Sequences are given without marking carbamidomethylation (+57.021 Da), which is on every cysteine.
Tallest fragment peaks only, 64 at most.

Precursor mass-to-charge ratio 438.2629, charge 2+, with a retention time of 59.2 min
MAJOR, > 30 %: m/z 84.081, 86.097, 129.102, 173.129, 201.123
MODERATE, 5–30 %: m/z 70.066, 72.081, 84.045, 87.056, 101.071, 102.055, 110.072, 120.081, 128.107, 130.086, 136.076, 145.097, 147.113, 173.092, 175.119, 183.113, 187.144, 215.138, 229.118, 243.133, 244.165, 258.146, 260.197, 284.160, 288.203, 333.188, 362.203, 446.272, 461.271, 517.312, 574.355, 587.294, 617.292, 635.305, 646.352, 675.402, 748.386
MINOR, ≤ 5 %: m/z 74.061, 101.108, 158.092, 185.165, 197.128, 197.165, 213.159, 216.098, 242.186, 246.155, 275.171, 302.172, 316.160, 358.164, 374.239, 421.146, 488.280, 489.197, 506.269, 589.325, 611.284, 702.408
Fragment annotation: 147.11 (y1 +K) | 275.17 (y2 +Q) | 362.20 (y3 +S) | 461.27 (y4 +V) | 574.36 (y5 +L) | 675.40 (y6 +T) | 201.12 (b2 +SL) | 302.17 (b3 +T) | 129.10 (y1-18) | 130.09 (y1-17) | 258.15 (y2-17) | 183.11 (b2-18) | 284.16 (b3-18) | 173.13 (a2) | 185.17 (LV-28 internal) | 187.14 (LT-28 internal) | 197.13 (LT-18 internal) | 213.16 (LV internal) | 215.14 (LT internal) | 216.10 (SQ internal) | 72.08 (V immonium) | 74.06 (T immonium) | 84.05 (Q-17 immonium) | 84.08 (K-17 immonium) | 86.10 (L/I immonium) | 101.07 (Q immonium) | 101.11 (K immonium)
Likeliest peptide: SLTLVSQK (0.99)
PTMs: none
Molecular formula: C38H70N10O13
Precursor mass error: -1.3 ppm
Explained intensity: 67%
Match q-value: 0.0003
Protein's organism: Mus musculus

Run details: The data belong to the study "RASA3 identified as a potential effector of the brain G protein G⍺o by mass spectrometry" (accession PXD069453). The specimen is from Mus musculus. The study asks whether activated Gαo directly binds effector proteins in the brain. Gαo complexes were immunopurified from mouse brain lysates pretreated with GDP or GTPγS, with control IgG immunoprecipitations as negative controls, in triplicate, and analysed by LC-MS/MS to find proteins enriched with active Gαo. Digestion was done with trypsin. Acquisition was done on Q Exactive Plus.